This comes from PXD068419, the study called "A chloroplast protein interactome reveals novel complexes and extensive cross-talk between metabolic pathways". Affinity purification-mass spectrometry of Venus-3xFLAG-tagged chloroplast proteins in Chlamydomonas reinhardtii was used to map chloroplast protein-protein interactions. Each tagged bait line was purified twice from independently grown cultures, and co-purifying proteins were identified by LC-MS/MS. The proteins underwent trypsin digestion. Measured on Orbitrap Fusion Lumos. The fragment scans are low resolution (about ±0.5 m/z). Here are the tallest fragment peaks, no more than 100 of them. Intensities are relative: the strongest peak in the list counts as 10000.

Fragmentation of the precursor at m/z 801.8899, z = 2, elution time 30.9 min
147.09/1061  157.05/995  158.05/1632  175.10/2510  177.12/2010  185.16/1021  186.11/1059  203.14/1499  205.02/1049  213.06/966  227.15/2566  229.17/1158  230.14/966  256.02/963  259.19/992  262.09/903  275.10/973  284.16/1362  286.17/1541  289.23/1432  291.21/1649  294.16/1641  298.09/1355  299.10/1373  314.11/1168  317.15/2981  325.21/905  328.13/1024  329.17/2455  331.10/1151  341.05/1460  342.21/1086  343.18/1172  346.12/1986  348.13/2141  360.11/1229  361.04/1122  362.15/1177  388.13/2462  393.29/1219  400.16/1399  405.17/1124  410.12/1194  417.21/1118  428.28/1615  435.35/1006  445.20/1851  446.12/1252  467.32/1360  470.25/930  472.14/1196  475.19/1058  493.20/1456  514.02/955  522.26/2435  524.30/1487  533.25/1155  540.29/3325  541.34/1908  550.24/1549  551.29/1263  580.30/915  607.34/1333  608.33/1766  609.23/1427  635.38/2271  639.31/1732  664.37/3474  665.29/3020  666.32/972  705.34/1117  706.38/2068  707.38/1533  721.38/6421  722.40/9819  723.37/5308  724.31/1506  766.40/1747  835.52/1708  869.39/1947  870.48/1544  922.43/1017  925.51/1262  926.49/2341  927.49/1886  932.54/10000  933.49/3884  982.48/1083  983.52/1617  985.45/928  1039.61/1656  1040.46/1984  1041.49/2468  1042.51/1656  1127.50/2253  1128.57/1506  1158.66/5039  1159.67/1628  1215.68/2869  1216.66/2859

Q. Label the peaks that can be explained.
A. 147.09: y1; 175.10: a2; 185.16: b2-H2O; 203.14: b2; 289.23: a3; 294.16: y2; 299.10: b3-H2O; 317.15: b3; 388.13: b4; 393.29: y3; 417.21: a5; 445.20: b5; 522.26: y4; 524.30: b6-H2O; 608.33: y11^2; 635.38: y5; 706.38: y6; 835.52: y7; 932.54: y8; 933.49: y8 13C; 1158.66: y10; 1159.67: y10 13C; 1215.68: y11

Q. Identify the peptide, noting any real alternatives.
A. SDNAGPEPEALEVFK (prob. 0.99)

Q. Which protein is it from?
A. Choice-of-anchor I domain-containing protein (CHLRE_08g359300v5, A8JGF3), residues 489 to 503.

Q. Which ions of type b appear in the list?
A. b2, b3, b4 and b5.